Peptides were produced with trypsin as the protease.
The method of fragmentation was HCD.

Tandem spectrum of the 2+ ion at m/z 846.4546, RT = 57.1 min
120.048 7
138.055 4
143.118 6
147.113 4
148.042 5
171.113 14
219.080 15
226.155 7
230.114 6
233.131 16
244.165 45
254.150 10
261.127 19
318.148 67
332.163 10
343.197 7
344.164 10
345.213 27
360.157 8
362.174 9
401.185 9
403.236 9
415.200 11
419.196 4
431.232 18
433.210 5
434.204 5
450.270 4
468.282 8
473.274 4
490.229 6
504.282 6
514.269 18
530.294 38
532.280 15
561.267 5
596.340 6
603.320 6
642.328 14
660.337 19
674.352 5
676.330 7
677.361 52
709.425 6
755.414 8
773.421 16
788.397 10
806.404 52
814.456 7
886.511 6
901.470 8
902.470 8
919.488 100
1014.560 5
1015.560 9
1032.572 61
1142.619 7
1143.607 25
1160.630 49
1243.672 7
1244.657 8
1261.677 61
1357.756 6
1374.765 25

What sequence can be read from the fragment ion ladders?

The precursor m/z of 846.4546 at charge 2+ translates to a neutral mass of 1690.895 Da.

For the y series, read from the C-terminus and start from water plus a proton (19.018):
y1 147.113: +128.095 = K
y2 244.165: +97.052 = P
y3 345.213: +101.048 = T
y4 473.274: +128.061 = Q
y5 530.294: +57.020 = G
y6 677.361: +147.067 = F
y7 806.404: +129.043 = E
y8 919.488: +113.084 = L/I
y9 1032.572: +113.084 = L/I
y10 1160.630: +128.058 = Q
y11 1261.677: +101.047 = T
y12 1374.765: +113.088 = L/I
Taking the last y ion from MH+ leaves 317.14 = possibly M + W (order not shown)

b-ion series, N-terminus onward, starting at 1.007 (a proton):
b2 171.113: +170.106 = possibly A + V, or G + L/I (order not shown)
b3 318.148: +147.035 = M(+15.99)
b4 431.232: +113.084 = L/I
b5 532.280: +101.048 = T
b6 660.337: +128.057 = Q
b7 773.421: +113.084 = L/I
b8 886.511: +113.090 = L/I

Putting the steps together: <gap 170.106>M(+15.99)LTQLLEFGQTPK. This is not a full sequence. Read L as L or I.

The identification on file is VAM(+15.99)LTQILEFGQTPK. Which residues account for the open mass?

170.106 Da is VA, whose residues add up to 170.106.
The whole peptide comes to 1690.896 Da, against 1690.895 measured.

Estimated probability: 99%
Assigned peaks:
* 919.488 = y8
* 318.148 = b3
* 1032.572 = y9
* 1261.677 = y11
* 806.404 = y7
* 677.361 = y6
* 1160.630 = y10
* 244.165 = y2
* 530.294 = y5
* 345.213 = y3
* 1374.765 = y12
* 1143.607 = y10-NH3
* 261.127 = int M(+15.99)L
* 660.337 = b6
* 514.269 = b5-H2O
* 431.232 = b4
* 233.131 = int M(+15.99)L-CO
* 773.421 = b7
* 219.080 = int AM(+15.99)
* 532.280 = b5
* 642.328 = b6-H2O
* 171.113 = b2
* 332.163 = int AM(+15.99)L
* 254.150 = b3-CH4SO
* 788.397 = y7-H2O
* 344.164 = int M(+15.99)LT-H2O
* 403.236 = a4
* 362.174 = int M(+15.99)LT
* 902.470 = y8-NH3
* 468.282 = b5-CH4SO
* 901.470 = y8-H2O
* 1244.657 = y11-NH3
* 755.414 = b7-H2O
* 226.155 = y2-H2O
* 1142.619 = y10-H2O
* 1243.672 = y11-H2O
* 814.456 = precursor-CH4SO++
* 343.197 = int LTQ
* 709.425 = b7-CH4SO
* 504.282 = a5
* 230.114 = int TQ
* 886.511 = b8
* 143.118 = a2
* 596.340 = b6-CH4SO
* 1014.560 = y9-H2O
* 433.210 = int AM(+15.99)LT
* 434.204 = int FGQT
* 147.113 = y1
* 473.274 = y4